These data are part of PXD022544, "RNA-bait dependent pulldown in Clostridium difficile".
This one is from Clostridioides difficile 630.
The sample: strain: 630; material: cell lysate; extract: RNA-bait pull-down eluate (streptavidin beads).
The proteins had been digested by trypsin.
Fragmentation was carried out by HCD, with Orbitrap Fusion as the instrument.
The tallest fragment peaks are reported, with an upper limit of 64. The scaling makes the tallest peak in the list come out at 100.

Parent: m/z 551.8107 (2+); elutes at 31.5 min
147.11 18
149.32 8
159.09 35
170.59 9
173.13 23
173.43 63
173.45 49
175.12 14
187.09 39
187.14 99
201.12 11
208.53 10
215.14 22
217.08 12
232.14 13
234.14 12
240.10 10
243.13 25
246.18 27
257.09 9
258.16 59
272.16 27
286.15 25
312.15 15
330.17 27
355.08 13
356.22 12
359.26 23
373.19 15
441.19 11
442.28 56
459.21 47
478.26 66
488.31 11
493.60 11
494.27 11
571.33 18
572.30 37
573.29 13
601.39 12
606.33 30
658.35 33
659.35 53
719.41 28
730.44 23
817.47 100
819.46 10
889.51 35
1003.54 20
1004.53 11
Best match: VWSELELVK
Assignment confidence: high
PTMs: none
Elemental formula: C52H83N11O15
Matched intensity: 34%
Bond coverage: 8 of 8
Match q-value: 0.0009
Organism: Clostridioides difficile
Order not fixed by the main ion series: none
Peak labels: 817.47 = y7, 258.16 = a2, 459.21 = internal SELE, 159.09 = immonium W, 330.17 = internal SEL, 246.18 = y2, 286.15 = b2, 730.44 = y6, 359.26 = y3, 1003.54 = y8, 147.11 = y1, 312.15 = internal SEL-18, 373.19 = b3, 356.22 = internal LEL, 601.39 = y5, 488.31 = y4